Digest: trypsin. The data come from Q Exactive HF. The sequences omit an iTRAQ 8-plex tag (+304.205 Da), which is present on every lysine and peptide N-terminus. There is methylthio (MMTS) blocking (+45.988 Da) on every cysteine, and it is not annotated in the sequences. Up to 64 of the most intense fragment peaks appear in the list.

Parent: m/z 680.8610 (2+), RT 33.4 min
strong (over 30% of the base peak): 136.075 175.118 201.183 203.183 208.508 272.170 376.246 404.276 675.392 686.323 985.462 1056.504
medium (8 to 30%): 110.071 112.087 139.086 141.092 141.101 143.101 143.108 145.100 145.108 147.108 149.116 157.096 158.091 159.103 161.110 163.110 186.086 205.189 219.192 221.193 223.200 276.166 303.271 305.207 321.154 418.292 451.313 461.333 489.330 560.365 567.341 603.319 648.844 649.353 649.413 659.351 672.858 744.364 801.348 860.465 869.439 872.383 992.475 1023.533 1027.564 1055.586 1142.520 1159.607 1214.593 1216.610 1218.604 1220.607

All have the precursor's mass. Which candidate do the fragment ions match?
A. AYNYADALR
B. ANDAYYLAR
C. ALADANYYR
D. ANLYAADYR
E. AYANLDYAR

ALADANYYR (C). Matched b and y ions stand at 3 for A, 3 for B, 11 for C, 4 for D and 3 for E.

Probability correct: 0.99
What each peak is: imm(R-17) 112.087; imm(Y) 136.075; y1-17 158.091; y1 175.118; y2-17 321.154; b1 376.246; a2 461.333; b2 489.330; b3 560.365; b4 675.392; y5 686.323; y6 801.348; b6 860.465; y7 872.383; y8 985.462; b7 1023.533